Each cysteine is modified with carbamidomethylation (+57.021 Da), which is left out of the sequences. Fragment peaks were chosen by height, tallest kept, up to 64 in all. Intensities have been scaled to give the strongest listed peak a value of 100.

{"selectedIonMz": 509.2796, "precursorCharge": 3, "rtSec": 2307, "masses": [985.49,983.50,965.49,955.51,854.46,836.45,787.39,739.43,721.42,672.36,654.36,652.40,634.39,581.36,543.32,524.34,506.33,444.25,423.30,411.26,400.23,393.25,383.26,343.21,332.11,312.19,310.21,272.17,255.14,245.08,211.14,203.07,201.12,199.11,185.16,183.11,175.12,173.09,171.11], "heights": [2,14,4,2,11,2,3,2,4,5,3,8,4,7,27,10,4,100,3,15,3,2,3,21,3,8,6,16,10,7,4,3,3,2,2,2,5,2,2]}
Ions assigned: {"a2": 171.11, "internal-TA": 173.09, "y1": 175.12, "internal-VT-H2O": 183.11, "b2": 199.11, "internal-VT": 201.12, "internal-SD": 203.07, "internal-PL": 211.14, "internal-DE": 245.08, "y2-NH3": 255.14, "y2": 272.17, "internal-PLV": 310.21, "b3": 312.19, "internal-SDE": 332.11, "y3": 343.21, "a4": 383.26, "b4-H2O": 393.25, "b4": 411.26, "internal-PLVI": 423.30, "y4": 444.25, "b5-H2O": 506.33, "b5": 524.34, "y5": 543.32, "b6": 581.36, "b7-H2O": 634.39, "b7": 652.40, "y6-H2O": 654.36, "y6": 672.36, "b8-H2O": 721.42, "b8": 739.43, "y7": 787.39, "b9-H2O": 836.45, "b9": 854.46, "a10": 955.51, "b10-H2O": 965.49, "b10": 983.50}
Peptide candidates:
- TPLVIGASDEVTAPR	near certain, 99%
PTMs: none
Molecular formula: C66H112N18O23
Intensity explained: 98%
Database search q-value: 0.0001
Order not shown by the fragments: T1-P2

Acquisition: The biological source of the sample is Mycolicibacterium smegmatis. Experimental condition: material: cells; genotype: ApeB-FLAG; treatment: anhydrotetracycline induction; dose: 10 ng/mL anhydrotetracycline; time: stationary phase (24 h); medium: Middlebrook 7H9 with 0.2% glycerol and 0.05% Tween 80; extract: anti-FLAG immunoprecipitation eluate. Digestion enzyme: trypsin. Peptides were fragmented with HCD and the spectra were recorded on Orbitrap Fusion Lumos.